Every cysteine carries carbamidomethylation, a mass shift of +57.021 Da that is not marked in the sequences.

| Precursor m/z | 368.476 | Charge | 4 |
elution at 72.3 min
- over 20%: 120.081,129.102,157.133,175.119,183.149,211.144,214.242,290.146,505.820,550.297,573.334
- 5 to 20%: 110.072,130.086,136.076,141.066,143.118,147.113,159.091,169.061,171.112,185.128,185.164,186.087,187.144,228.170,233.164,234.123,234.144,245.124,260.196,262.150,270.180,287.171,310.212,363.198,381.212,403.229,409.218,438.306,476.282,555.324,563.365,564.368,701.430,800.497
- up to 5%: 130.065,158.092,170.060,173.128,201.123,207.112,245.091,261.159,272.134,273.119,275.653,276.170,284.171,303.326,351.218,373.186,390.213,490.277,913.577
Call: ANFKPIVKPLTSR (firm)
Formula: C68H115N19O17; Explained intensity: 39%; Bond coverage: 10 of 12; Neutral mass: 1469.875 Da; Stretches of unproven order: A1-N2, F3-K4
Assignments: y1 = 175.119 | y2 = 262.150 | y3 = 363.198 | y4 = 476.282 | y5 = 573.334 | y5(2+) = 287.171 | y6 = 701.430 | y6(2+) = 351.218 | y7 = 800.497 | y8 = 913.577 | y9(2+) = 505.820 | b2 = 186.087 | y2-NH3 = 245.124 | y5-H2O = 555.324 | b2-NH3 = 169.061 | a2 = 158.092 | int. PIV = 310.212 | int. NFK = 390.213 | int. KPIV = 438.306 | imm. F = 120.081

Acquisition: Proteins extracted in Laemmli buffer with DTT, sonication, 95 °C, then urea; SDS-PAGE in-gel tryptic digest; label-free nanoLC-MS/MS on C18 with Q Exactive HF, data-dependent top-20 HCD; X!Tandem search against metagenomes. Experimental condition: organism: microbial mat metagenome (Epsilon- and Gammaproteobacteria); material: filamentous microbial biofilm; setting: shallow-water marine gas vent, about 3 m depth; extract: total protein, Laemmli buffer and urea, in-gel trypsin digest; method: label-free nanoLC-MS/MS, C18, Q Exactive HF, data-dependent acquisition. The digest was prepared with trypsin.